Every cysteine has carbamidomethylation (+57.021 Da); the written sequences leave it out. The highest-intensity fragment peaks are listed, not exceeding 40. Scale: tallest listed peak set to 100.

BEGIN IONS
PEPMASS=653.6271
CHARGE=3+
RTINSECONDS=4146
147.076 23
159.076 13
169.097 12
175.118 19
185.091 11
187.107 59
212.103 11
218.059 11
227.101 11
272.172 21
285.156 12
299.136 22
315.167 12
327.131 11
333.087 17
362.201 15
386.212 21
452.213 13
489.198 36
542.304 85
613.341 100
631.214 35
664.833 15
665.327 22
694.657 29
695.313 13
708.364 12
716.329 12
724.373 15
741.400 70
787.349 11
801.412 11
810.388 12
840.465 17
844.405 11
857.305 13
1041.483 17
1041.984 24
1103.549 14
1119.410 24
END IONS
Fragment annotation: {"175.118": "y1 +R", "272.172": "y2 +P", "386.212": "y3 +N", "542.304": "y5 +GV", "613.341": "y6 +A", "741.400": "y7 +Q", "840.465": "y8 +V", "664.833": "y12++", "218.059": "b2 +GC", "333.087": "b3 +D", "631.214": "b6 +PNS", "857.305": "b8 +PE", "1119.410": "b10 +FD", "724.373": "y7-NH3", "185.091": "internal SP", "212.103": "internal PN", "227.101": "internal PE", "299.136": "internal PNS", "327.131": "internal DPN", "489.198": "internal PEFD", "716.329": "internal PEFDVQ"}
Proposed peptides:
  GCDPNSPEFDVQAGVNPR, probability 99%
Precursor mass error: +0.3 ppm | Share of listed intensity explained: 63% | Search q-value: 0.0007 | Neutral mass: 1957.859 Da

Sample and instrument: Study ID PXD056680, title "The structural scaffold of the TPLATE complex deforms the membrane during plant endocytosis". Taxonomy: Arabidopsis thaliana. Protein cleavage by trypsin.